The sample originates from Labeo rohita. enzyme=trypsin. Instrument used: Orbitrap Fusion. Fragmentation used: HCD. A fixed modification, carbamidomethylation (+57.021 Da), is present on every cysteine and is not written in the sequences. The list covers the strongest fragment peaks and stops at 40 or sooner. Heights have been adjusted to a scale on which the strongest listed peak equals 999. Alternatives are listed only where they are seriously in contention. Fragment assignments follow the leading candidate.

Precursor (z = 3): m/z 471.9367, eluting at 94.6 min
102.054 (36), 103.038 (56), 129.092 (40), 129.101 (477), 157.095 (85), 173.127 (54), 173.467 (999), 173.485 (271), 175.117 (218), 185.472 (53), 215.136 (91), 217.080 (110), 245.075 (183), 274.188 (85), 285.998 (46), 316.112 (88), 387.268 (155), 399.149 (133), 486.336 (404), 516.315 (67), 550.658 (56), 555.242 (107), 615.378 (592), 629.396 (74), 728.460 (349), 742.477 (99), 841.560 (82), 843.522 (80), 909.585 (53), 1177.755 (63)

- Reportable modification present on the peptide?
  No.

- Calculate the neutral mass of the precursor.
  Neutral mass = 3 × (m/z − 1.00728) = 1412.788 Da.

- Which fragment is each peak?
  615.378 is y5, 129.101 is a2, 486.336 is y4, 728.460 is y6, 175.117 is y1, 245.075 is int(DE), 387.268 is y3, 217.080 is int(DE-CO), 555.242 is b6-H2O, 215.136 is int(TI), 316.112 is int(DEA), 157.095 is b2, 274.188 is y2, 102.054 is imm. E

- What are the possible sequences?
  GVDEATIIEVLVR (99%)

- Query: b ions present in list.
  b2.